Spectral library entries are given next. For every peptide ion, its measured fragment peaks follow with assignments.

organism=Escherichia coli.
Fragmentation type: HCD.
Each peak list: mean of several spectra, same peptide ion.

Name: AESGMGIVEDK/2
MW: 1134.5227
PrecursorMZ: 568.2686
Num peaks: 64
120.0810 55
129.1024 74 y1-H2O
130.0865 39 y1-NH3
136.0757 53
141.1021 100
147.1130 52 y1
155.0816 22
169.0971 85
171.0764 13
173.0921 73 a2
173.1284 47
175.1189 57
189.0860 23
199.0713 21
201.0873 50 b2
201.1227 22
202.0878 14 b2 isotope
215.1402 21
217.0817 54
229.6337 14
240.1336 12
245.0756 28
246.1234 16
247.1075 58
258.1435 29
259.0931 12
262.1405 20 y2
264.1349 14
274.1184 13
347.1910 27
373.1708 18 y3-H2O
385.2181 13
386.2100 12
387.2042 13
457.2767 12
475.2870 74
490.1913 16
490.2613 27
574.3396 16
603.2773 12
606.3020 12
633.3260 13
637.3425 13
660.3553 39 y6
672.3062 12
703.3800 20
704.3903 23
732.3270 21
791.3945 13 y7
818.4055 14
819.4096 23
822.3867 14
835.4095 12
836.4266 14
848.4172 15 y8
891.4770 13
935.4532 60 y9
959.4850 15
960.4703 13
965.4761 20
966.4795 71
1035.5225 13
1036.5167 14
1037.5183 48
Confidence: 0.99